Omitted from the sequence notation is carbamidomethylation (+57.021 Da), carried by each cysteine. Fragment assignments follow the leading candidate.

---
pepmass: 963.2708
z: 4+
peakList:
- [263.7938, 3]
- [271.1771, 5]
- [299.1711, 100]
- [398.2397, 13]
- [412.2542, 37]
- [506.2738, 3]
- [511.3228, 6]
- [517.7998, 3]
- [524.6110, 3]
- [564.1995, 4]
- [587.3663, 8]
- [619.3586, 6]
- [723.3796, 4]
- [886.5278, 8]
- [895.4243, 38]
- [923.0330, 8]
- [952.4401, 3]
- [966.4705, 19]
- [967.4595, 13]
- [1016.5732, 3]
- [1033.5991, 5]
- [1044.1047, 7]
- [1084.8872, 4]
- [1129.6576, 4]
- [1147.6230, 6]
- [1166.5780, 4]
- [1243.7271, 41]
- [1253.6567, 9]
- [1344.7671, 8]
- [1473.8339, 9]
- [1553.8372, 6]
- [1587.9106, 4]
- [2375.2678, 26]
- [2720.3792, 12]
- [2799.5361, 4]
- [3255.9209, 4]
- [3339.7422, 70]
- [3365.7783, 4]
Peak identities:
587.3663: y4+
886.5278: y7+
1033.5991: y8+
1243.7271: y10+
1473.8339: y12+
2375.2678: y20+
3339.7422: y29+
299.1711: b3+
412.2542: b4+
511.3228: b5+
1016.5732: b10+
1129.6576: b11+
1344.7671: b13+
1253.6567: b23++
271.1771: a3+
506.2738: int(PHGTL)
619.3586: int(PHGTLI)
Call: NAIIVPHGTLISQMSSDEIEKIETPIFGNKWILR
Certainty: highly likely
PTMs: none
Formula: C174H281N45O51S
Precursor mass error: +1.1 ppm
Share of listed intensity explained: 68%
Cleavages seen: 13 of 33
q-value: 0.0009
Source protein: 5-formaminoimidazole-4-carboxamide-1-(Beta)-D-ribofuranosyl 5'-monophosphate ligase (purP1, A0A060HJF9)
Protein positions: 41-74
Taxon: Nitrososphaera viennensis

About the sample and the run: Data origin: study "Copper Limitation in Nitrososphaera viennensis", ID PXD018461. Organism of origin: Nitrososphaera viennensis EN76. Sample conditions: strain: EN76; material: cells; treatment: copper limitation (TETA chelator); time: 13 days; extract: TRIzol protein extract. Proteins were digested with trypsin. The spectra were recorded on Q Exactive Plus. Fragment m/z values are singly charged equivalents where a charge could be assigned, and as recorded otherwise.